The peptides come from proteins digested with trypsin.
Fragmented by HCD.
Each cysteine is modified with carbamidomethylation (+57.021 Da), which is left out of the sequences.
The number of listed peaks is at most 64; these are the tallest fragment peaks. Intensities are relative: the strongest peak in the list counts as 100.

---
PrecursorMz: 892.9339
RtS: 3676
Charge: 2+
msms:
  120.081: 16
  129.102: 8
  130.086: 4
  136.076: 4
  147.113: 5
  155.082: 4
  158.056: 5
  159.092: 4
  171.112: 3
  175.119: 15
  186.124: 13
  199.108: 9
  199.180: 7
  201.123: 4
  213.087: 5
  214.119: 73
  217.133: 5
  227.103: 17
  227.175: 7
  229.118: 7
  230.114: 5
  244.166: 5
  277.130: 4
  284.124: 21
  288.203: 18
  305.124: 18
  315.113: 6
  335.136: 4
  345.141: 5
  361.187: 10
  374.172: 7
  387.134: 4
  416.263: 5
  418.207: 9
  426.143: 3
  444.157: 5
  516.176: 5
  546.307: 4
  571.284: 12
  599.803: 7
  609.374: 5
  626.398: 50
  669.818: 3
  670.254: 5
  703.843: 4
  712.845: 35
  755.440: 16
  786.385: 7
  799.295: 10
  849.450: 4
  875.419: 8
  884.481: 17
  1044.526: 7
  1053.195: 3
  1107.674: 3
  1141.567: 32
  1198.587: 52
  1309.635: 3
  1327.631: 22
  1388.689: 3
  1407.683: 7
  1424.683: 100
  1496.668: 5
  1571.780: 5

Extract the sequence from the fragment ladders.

Converting the precursor at m/z 892.9339 (2+) to neutral mass gives 1783.853 Da.

The y ions, taken from the C-terminus, build up from water plus a proton (19.018):
y1 175.119: +156.101 = R
y2 288.203: +113.084 = L/I
y3 416.263: +128.060 = Q
y5 626.398: +210.135 = possibly L/I + P
y6 755.440: +129.042 = E
y7 884.481: +129.041 = E
y9 1141.567: +257.086 = possibly C(+57.02) + P, or E + Q
y10 1198.587: +57.020 = G
y11 1327.631: +129.044 = E
y12 1424.683: +97.052 = P
From the last y ion to the whole peptide (MH+): 360.18 = a gap (residues unknown)

b ions: N-terminus first, starting mass one proton (1.007):
b2 214.119: +213.112 = possibly G + R, or N + V
b3 361.187: +147.068 = F

Combined: [gap 213.112]FPEG[gap 257.086]EE[gap 210.135]QLR. These steps give only the mass of each gap. Any L could be I.

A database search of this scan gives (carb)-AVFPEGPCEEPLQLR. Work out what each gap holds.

The gap of 213.112 is (carb)-AV, calculated 213.111.
The gap of 257.086 is PC(cam), calculated 257.083.
The gap of 210.135 is PL, calculated 210.137.
Total: 1783.856 Da calculated, 1783.853 Da from the precursor.

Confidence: 99%
Peak annotations:
120.08 → Imm-F
155.08 → internal-GP
175.12 → y1
186.12 → a2
199.11 → internal-PE-CO
214.12 → b2
227.10 → internal-PE
284.12 → internal-PEG
288.20 → y2
315.11 → internal-GPC
361.19 → b3
374.17 → internal-FPE
387.13 → internal-PCE
416.26 → y3
444.16 → internal-EGPC
516.18 → internal-PCEE
571.28 → y9^2
599.80 → y10^2
609.37 → y5-NH3
626.40 → y5
670.25 → internal-PEGPCE
703.84 → y12-H2O^2
712.85 → y12^2
755.44 → y6
786.39 → y13^2
884.48 → y7
1141.57 → y9
1198.59 → y10
1327.63 → y11
1424.68 → y12